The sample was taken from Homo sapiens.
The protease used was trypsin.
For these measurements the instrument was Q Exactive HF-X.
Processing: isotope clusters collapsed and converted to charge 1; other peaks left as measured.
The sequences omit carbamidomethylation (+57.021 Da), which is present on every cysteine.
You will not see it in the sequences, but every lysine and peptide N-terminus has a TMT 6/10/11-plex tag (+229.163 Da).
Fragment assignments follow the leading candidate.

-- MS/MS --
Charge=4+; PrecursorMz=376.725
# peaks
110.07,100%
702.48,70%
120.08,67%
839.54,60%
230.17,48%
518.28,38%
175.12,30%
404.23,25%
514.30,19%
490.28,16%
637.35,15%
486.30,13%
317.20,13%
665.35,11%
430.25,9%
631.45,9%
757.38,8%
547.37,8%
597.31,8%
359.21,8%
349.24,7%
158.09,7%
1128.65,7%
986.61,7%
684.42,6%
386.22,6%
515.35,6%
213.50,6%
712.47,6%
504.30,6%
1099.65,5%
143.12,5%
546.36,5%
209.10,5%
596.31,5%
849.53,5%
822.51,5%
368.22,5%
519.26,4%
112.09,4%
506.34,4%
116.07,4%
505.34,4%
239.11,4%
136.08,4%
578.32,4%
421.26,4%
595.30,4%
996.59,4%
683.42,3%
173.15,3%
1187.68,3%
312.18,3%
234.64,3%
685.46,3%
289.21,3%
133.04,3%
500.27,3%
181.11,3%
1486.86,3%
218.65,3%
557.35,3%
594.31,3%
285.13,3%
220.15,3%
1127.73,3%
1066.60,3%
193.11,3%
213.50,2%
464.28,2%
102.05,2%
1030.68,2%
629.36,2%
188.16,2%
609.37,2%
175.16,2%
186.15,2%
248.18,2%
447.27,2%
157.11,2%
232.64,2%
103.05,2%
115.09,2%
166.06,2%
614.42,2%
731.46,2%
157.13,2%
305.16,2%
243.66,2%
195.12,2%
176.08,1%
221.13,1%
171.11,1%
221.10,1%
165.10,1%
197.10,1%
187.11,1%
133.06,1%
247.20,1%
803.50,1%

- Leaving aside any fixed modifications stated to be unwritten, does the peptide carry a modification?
  No modification to report.

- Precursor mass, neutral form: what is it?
  Using (m/z − 1.00728) × 4, the mass is 1502.871 Da.

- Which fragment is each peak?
  - 110.07: imm H
- 112.09: imm R-NH3
- 120.08: imm F
- 143.12: internal AV-CO
- 157.11: y1-H2O
- 158.09: y1-NH3
- 171.11: internal AV
- 175.12: y1
- 181.11: internal HA-CO
- 209.10: internal HA
- 230.17: cleaved tag
- 285.13: internal FH
- 289.21: a1
- 317.20: b1
- 386.22: b2-H2O
- 404.23: b2
- 490.28: a3
- 500.27: b3-H2O
- 515.35: y2-NH3
- 518.28: b3
- 614.42: y3-NH3
- 631.45: y3
- 637.35: a4
- 665.35: b4
- 685.46: y4-NH3
- 702.48: y4
- 822.51: y5-NH3
- 839.54: y5
- 986.61: y6
- 1187.68: y8

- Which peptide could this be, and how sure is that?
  {"SSNFHAVKR": "99%"}

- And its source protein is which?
  Sorbin and SH3 domain-containing protein 1 (SORBS1, Q9BX66), residues 655 to 663.

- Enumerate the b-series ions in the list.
  b1, b2, b3 and b4.

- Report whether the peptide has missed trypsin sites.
  1 missed: after K8.

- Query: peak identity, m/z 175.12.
  m/z 175.12 is labelled y1, which refers to the last residue (R), charge 1+.